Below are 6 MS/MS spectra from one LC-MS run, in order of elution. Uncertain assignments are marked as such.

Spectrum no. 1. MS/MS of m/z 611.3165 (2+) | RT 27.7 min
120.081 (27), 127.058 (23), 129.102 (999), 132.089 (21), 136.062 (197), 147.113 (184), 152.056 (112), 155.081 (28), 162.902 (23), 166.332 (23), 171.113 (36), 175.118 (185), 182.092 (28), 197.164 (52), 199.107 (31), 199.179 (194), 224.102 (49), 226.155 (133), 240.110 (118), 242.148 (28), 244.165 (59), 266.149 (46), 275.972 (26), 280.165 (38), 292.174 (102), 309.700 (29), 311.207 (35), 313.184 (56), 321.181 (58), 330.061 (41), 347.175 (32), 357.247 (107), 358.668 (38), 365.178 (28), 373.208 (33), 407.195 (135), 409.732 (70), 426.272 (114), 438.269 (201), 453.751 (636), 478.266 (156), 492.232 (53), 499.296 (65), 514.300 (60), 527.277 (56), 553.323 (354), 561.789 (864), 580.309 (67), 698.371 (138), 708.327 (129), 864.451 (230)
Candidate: KINSAPSS[Phospho]PIK
Posterior probability: 85%
Next best: other - 15%
Modifications: phosphorylation on S8
Share of listed intensity explained: 30%
Backbone bonds with an ion: 4 of 10
Order taken from the database: K1-A5, P6-S7, P9-I10
Fragment annotation:
147.113,y1
357.247,y3
708.327,y6
514.300,b5
698.371,b7
129.102,y1-H2O
426.272,y4-H3PO4
864.451,b9-H3PO4

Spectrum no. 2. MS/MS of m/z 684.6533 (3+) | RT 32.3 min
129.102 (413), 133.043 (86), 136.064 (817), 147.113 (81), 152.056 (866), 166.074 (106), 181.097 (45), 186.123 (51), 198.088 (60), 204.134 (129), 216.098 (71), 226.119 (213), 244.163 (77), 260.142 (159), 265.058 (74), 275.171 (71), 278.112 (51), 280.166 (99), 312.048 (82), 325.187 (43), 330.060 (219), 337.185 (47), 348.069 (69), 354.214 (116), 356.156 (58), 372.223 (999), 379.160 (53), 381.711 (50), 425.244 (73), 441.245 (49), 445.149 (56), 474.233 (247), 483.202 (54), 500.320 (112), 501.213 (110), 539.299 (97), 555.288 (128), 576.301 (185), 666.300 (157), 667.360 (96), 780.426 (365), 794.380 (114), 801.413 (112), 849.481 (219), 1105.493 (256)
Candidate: KVSSSSPQSGC[Carbamidomethyl]PS[Phospho]PTIPAGK
Posterior probability: 80%
Next best: KVSSSSPQSGC[Carbamidomethyl]PSPT[Phospho]IPAGK - 10%
These differ only in where the modification sits.
Fragment annotation (top candidate):
147.113,y1
204.134,y2
275.171,y3
372.223,y4
474.233,y9++
576.301,b6
801.413,b8
1105.493,b11
129.102,y1-H2O
186.123,y2-H2O
354.214,y4-H2O
849.481,y9-H3PO4
425.244,y9-H3PO4++
226.119,PAG internal
133.043,immonium C(cam)

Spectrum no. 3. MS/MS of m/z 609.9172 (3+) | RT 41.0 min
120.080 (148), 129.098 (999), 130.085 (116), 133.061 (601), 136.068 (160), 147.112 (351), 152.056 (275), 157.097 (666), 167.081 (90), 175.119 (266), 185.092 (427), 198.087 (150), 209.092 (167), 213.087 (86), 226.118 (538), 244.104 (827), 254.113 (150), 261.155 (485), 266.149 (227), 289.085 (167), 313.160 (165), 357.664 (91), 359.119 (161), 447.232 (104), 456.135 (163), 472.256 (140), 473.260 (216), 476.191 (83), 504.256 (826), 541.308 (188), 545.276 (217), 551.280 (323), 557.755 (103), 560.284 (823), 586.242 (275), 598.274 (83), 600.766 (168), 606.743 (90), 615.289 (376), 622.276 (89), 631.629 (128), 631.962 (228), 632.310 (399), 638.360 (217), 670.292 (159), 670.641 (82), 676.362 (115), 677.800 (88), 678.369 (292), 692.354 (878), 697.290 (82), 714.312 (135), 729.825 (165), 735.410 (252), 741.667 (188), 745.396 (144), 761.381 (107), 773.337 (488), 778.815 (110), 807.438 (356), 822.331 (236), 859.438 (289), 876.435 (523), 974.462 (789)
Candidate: SPSSQETHDS[Phospho]PFC[Carbamidomethyl]LR
Posterior probability: 95%
Modifications: phosphorylation on S10 and carbamidomethylation on C13
Share of listed intensity explained: 23%
Backbone bonds with an ion: 5 of 14
Order taken from the database: S1-P2, S4-E6, T7-S10, P11-L14
Fragment annotation:
175.119,y1
692.354,y5
606.743,y9++
778.815,y12++
822.331,y13++
185.092,b2
761.381,y6-H3PO4
557.755,y9-H3PO4++
622.276,y10-H3PO4++
729.825,y12-H3PO4++
773.337,y13-H3PO4++
167.081,b2-H2O
254.113,b3-H2O
476.191,b9-H2O++
157.097,a2
120.080,immonium F

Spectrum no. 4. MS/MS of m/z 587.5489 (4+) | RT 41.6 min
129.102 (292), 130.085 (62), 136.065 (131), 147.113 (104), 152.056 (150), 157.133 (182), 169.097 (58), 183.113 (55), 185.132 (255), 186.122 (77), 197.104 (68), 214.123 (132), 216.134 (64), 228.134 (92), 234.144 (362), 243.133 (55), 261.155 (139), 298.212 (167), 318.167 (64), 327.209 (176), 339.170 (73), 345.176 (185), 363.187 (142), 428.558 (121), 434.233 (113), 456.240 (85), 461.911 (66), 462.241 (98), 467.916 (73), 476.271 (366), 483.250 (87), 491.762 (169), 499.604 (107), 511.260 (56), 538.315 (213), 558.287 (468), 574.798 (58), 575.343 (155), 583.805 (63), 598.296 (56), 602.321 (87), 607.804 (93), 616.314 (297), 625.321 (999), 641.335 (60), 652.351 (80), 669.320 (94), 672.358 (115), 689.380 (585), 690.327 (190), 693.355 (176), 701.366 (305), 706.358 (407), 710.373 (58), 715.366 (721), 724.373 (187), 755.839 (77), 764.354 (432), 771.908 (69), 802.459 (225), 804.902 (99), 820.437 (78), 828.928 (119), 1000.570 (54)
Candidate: GRLPNNSSRPST[Phospho]PTINVLESK
Posterior probability: 75%
Next best: GRLPNNSSRPS[Phospho]TPTINVLESK - 20%
These differ only in where the modification sits.
Fragment annotation (top candidate):
147.113,y1
234.144,y2
363.187,y3
476.271,y4
575.343,y5
689.380,y6
802.459,y7
1000.570,y9
804.902,y14++
327.209,b3
652.351,b6
491.762,b9++
583.805,b11++
129.102,y1-H2O
130.085,y1-NH3
216.134,y2-H2O
345.176,y3-H2O
672.358,y6-NH3
197.104,b2-NH3
318.167,b6-NH3++
483.250,b9-NH3++
574.798,b11-H2O++
625.321,b12-H3PO4++
724.373,b14-H3PO4++
764.354,b14-H2O++
228.134,IN internal
243.133,LE internal

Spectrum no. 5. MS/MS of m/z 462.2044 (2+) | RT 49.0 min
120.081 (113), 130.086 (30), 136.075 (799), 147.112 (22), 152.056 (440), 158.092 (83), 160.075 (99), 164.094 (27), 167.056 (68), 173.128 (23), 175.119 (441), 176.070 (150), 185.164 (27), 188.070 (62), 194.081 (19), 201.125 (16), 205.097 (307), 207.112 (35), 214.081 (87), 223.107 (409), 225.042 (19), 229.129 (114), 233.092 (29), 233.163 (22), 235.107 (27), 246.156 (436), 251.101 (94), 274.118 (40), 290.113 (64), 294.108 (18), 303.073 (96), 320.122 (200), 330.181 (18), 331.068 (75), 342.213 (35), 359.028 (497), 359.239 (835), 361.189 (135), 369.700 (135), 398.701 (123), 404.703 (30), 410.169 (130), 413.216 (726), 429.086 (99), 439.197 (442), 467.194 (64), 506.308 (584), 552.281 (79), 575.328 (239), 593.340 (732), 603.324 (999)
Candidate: S[Phospho]YSFIAR
Posterior probability: 98%
Modifications: phosphorylation on S1
Share of listed intensity explained: 61%
Backbone bonds with an ion: 5 of 6
Order taken from the database: S1-Y2
Fragment annotation:
175.119,y1
246.156,y2
359.239,y3
506.308,y4
593.340,y5
331.068,b2
158.092,y1-NH3
229.129,y2-NH3
342.213,y3-NH3
575.328,y5-H2O
369.700,y6-H2O++
233.092,b2-H3PO4
320.122,b3-H3PO4
467.194,b4-H3PO4
303.073,a2
413.216,parent-H3PO4++
207.112,SF-CO internal
223.107,YS-CO internal
235.107,SF internal
251.101,YS internal
120.081,immonium F
136.075,immonium Y

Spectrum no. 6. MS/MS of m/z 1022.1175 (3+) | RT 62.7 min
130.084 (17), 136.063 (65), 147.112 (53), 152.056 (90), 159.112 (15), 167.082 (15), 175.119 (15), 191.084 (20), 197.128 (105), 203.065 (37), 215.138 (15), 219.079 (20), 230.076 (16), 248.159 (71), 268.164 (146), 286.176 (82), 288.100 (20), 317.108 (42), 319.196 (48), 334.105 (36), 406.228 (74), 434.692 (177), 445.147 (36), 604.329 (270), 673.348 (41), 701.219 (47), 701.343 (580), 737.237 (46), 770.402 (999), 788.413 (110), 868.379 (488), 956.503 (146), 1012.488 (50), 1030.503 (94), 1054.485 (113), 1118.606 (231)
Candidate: LTALNDSSLDLSMDSDNSMSVPS[Phospho]PTSATK
Posterior probability: 90%
Modifications: phosphorylation on S23
Share of listed intensity explained: 71%
Backbone bonds with an ion: 10 of 28
Order taken from the database: L1-T2, L4-D10, L11-M19, S20-V21, P22-S23, P24-T25
Fragment annotation:
147.112,y1
248.159,y2
319.196,y3
406.228,y4
604.329,y6
868.379,y8
434.692,y8++
1054.485,y10
215.138,b2
286.176,b3
1030.503,b10
130.084,y1-NH3
673.348,y7-H3PO4
770.402,y8-H3PO4
956.503,y10-H3PO4
197.128,b2-H2O
268.164,b3-H2O
1012.488,b10-H2O
191.084,SM-CO internal
203.065,DS internal
219.079,SM internal
230.076,ND internal
317.108,NDS internal
334.105,SMD internal

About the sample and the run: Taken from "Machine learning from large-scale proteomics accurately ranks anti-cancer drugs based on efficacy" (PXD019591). The sample comes from Homo sapiens. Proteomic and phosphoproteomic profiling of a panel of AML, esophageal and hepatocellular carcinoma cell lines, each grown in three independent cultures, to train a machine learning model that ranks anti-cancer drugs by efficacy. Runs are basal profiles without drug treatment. Recorded for this sample: material: cancer cell line. The protease used was trypsin. For these measurements the instrument was Q Exactive Plus.